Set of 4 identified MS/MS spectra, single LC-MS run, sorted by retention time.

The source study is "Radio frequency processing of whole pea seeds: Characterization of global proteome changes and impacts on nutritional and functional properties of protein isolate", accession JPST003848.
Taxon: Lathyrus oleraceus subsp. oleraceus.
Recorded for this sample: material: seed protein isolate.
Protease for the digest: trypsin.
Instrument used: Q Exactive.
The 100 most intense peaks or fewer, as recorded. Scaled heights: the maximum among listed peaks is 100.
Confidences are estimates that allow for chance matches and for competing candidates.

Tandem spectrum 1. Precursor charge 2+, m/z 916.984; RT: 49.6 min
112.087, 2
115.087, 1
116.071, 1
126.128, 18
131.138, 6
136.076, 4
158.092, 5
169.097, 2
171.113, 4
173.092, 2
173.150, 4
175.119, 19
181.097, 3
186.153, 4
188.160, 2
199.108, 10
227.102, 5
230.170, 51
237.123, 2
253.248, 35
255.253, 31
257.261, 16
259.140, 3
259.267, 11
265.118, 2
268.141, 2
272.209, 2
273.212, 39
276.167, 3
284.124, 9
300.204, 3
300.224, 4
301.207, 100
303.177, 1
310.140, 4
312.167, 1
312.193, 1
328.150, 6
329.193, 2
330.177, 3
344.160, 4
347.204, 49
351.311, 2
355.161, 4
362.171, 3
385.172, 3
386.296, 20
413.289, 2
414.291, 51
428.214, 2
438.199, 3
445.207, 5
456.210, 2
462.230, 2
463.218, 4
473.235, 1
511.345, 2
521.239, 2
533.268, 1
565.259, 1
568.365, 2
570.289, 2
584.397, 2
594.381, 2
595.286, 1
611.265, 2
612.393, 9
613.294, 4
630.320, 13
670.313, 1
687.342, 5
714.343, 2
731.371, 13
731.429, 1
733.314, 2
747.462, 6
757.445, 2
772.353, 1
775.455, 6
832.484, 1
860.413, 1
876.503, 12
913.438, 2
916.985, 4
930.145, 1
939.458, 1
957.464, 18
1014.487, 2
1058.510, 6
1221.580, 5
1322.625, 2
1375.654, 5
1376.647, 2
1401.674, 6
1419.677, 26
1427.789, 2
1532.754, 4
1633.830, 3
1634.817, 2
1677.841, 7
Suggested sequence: (tmt)-ALPTYTPETPADATR
Probability correct: 0.99
Alternative assignments: none
Backbone bonds with an ion: 14 of 14
Precursor neutral mass: 1831.953 Da
Annotation: y1+ +R = 175.119 | y2+ +T = 276.167 | y3+ +A = 347.204 | y4+ +D = 462.230 | y5+ +A = 533.268 | y6+ +P = 630.320 | y7+ +T = 731.371 | y8+ +E = 860.413 | y9+ +P = 957.464 | y10+ +T = 1058.510 | y11+ +Y = 1221.580 | y12+ +T = 1322.625 | y13+ +P = 1419.677 | y14+ +L = 1532.754 | b1+ +(tmt)-A = 301.207 | b2+ +L = 414.291 | b3+ +P = 511.345 | b4+ +T = 612.393 | b5+ +Y = 775.455 | b6+ +T = 876.503 | y1-NH3+ = 158.092 | y2-NH3+ = 259.140 | y3-H2O+ = 329.193 | y3-NH3+ = 330.177 | y4-NH3+ = 445.207 | y6-NH3+ = 613.294 | y7-NH3+ = 714.343 | y9-H2O+ = 939.458 | y13-H2O+ = 1401.674 | b4-H2O+ = 594.381 | b5-H2O+ = 757.445 | a1+ = 273.212 | a2+ = 386.296 | a4+ = 584.397 | a5+ = 747.462 | p++ = 916.985 | int PA = 169.097 | int PT-CO = 171.113 | int AT = 173.092 | int PT-H2O = 181.097 | int PT = 199.108 | int PE = 227.102 | int TY-CO = 237.123 | int TY = 265.118 | int PAD = 284.124 | int TPE-H2O = 310.140 | int LPT = 312.193 | int TPE = 328.150 | int PTY-H2O = 344.160 | int PADA = 355.161 | int PTY = 362.171 | int TPAD = 385.172 | int PADAT = 456.210 | int PTYT = 463.218 | int PETPAD = 611.265 | immonium R-NH3 = 112.087 | immonium Y = 136.076 | tag ion = 230.170 | reporter ion = 126.128 | reporter ion = 131.138

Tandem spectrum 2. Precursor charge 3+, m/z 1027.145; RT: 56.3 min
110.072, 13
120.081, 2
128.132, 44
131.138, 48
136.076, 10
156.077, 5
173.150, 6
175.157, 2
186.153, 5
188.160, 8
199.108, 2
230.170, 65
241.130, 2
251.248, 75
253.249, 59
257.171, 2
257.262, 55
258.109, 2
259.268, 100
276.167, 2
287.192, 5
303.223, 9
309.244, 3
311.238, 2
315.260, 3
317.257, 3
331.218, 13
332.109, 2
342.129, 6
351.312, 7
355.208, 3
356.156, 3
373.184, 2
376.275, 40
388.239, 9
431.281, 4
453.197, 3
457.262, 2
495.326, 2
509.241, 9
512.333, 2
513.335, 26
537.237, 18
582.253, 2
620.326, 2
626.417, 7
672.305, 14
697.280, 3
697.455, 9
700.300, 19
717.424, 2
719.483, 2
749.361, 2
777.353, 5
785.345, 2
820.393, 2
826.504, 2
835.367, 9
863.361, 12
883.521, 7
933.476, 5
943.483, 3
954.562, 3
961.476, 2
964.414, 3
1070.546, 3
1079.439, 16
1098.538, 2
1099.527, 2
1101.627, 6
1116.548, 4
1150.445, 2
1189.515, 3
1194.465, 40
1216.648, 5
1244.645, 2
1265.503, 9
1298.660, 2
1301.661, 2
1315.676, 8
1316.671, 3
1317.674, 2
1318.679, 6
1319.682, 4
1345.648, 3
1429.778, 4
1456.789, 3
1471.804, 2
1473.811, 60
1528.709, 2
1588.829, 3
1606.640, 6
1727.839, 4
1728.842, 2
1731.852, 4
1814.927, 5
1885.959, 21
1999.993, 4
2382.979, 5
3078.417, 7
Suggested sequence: [+229.1629]-TGC[+45.9877]YYTDDAPEDTRDFAGEALHK[+229.1629]
Probability correct: 0.90
Alternative assignments: none
Precursor neutral mass: 3078.413 Da
Annotation: y1+ +K[+229.1629] = 376.275 | y2+ +H = 513.335 | y2++ = 257.171 | y3+ +L = 626.417 | y4+ +A = 697.455 | y5+ +E = 826.504 | y6+ +G = 883.521 | y7+ +A = 954.562 | y8+ +F = 1101.627 | y9+ +D = 1216.648 | y11+ +TR = 1473.811 | y12+ +D = 1588.829 | y14+ +PE = 1814.927 | y15+ +A = 1885.959 | y15++ = 943.483 | b1+ +[+229.1629]-T = 331.218 | b2+ +G = 388.239 | b3+ +C[+45.9877] = 537.237 | b4+ +Y = 700.300 | b5+ +Y = 863.361 | b6+ +T = 964.414 | b7+ +D = 1079.439 | b8+ +D = 1194.465 | b9+ +A = 1265.503 | b19+ = 2382.979 | y2-H2O+ = 495.326 | a1+ = 303.223 | a3+ = 509.241 | a4+ = 672.305 | a5+ = 835.367 | int AGE = 258.109 | int TDD = 332.109 | int PED = 342.129 | int DTR = 373.184 | immonium H = 110.072 | immonium F = 120.081 | immonium Y = 136.076 | tag ion = 230.170 | reporter ion = 128.132 | reporter ion = 131.138

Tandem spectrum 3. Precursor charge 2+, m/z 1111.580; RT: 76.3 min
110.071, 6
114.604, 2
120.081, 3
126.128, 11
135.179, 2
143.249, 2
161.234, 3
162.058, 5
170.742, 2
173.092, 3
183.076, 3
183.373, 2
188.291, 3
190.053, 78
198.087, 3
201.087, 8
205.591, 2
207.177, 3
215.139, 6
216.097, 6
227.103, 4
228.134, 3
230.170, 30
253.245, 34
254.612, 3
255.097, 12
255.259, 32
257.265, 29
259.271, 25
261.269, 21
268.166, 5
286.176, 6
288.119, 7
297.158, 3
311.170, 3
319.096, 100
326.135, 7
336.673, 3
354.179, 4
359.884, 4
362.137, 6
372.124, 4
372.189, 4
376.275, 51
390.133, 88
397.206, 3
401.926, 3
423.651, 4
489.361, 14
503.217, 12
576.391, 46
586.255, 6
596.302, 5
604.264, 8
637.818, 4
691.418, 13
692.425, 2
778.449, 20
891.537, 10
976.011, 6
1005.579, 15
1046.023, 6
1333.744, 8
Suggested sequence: (ac)-M(ox)EAITEGVNTINISDSIK(tmt)
Probability correct: 0.99
Alternative assignments: none
Backbone bonds with an ion: 13 of 17
Precursor neutral mass: 2221.145 Da
Annotation: y1+ +K(tmt) = 376.275 | y2+ +I = 489.361 | y3+ +S = 576.391 | y4+ +D = 691.418 | y5+ +S = 778.449 | y6+ +I = 891.537 | y7+ +N = 1005.579 | y10+ +NTI = 1333.744 | b1+ +(ac)-M(ox) = 190.053 | b2+ +E = 319.096 | b3+ +A = 390.133 | b4+ +I = 503.217 | b5+ +T = 604.264 | b2-CH4SO+ = 255.097 | b3-CH4SO+ = 326.135 | b3-H2O+ = 372.124 | b5-H2O+ = 586.255 | a1+ = 162.058 | a3+ = 362.137 | int EA-CO = 173.092 | int EA-H2O = 183.076 | int NT-H2O = 198.087 | int EA = 201.087 | int IT = 215.139 | int NT = 216.097 | int IN = 228.134 | int AIT-H2O = 268.166 | int AIT = 286.176 | int TEG = 288.119 | int GVNT = 372.189 | tag ion = 230.170 | reporter ion = 126.128 | y4+ isotope = 692.425

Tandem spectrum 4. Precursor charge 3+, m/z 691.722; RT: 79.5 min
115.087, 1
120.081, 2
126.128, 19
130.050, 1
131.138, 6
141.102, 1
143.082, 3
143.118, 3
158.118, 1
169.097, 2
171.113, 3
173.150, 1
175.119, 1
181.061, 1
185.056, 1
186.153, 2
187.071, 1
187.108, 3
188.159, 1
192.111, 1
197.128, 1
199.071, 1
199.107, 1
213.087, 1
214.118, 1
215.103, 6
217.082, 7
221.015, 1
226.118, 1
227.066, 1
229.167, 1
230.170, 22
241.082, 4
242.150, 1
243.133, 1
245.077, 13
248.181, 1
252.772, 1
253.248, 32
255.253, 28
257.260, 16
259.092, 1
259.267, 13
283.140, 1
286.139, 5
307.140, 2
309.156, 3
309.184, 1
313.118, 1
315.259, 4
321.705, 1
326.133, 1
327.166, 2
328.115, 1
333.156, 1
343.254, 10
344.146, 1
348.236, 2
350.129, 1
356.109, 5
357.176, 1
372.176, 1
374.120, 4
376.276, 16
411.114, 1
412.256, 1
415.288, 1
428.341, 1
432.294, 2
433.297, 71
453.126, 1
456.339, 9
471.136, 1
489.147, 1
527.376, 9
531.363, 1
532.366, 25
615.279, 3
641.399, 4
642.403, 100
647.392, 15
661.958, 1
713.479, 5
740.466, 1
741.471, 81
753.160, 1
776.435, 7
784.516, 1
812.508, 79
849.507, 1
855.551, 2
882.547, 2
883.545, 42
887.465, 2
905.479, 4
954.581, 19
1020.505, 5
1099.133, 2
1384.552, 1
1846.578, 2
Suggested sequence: (tmt)-LLADVAAAVDEEDVGK(tmt)
Probability correct: 0.99
Alternative assignments: none
Backbone bonds with an ion: 15 of 15
Precursor neutral mass: 2072.144 Da
Annotation: y1+ +K(tmt) = 376.276 | y2+ +G = 433.297 | y3+ +V = 532.366 | y4+ +D = 647.392 | y5+ +E = 776.435 | y6+ +E = 905.479 | y7+ +D = 1020.505 | b1+ +(tmt)-L = 343.254 | b2+ +L = 456.339 | b3+ +A = 527.376 | b4+ +D = 642.403 | b5+ +V = 741.471 | b6+ +A = 812.508 | b7+ +A = 883.545 | b8+ +A = 954.581 | y2-H2O+ = 415.288 | y6-H2O+ = 887.465 | a1+ = 315.259 | a2+ = 428.341 | a5+ = 713.479 | a6+ = 784.516 | a7+ = 855.551 | int AA-CO = 115.087 | int AA = 143.082 | int VA-CO = 143.118 | int VA = 171.113 | int AD = 187.071 | int DV-CO = 187.108 | int AAA = 214.118 | int DV = 215.103 | int DE-CO = 217.082 | int DE-H2O = 227.066 | int EE-H2O = 241.082 | int VAA = 242.150 | int DE = 245.077 | int EE = 259.092 | int ADV = 286.139 | int VDE-H2O = 326.133 | int VDE = 344.146 | int DEE-H2O = 356.109 | int ADVA = 357.176 | int DEE = 374.120 | int DEED = 489.147 | tag ion = 230.170 | reporter ion = 126.128 | reporter ion = 131.138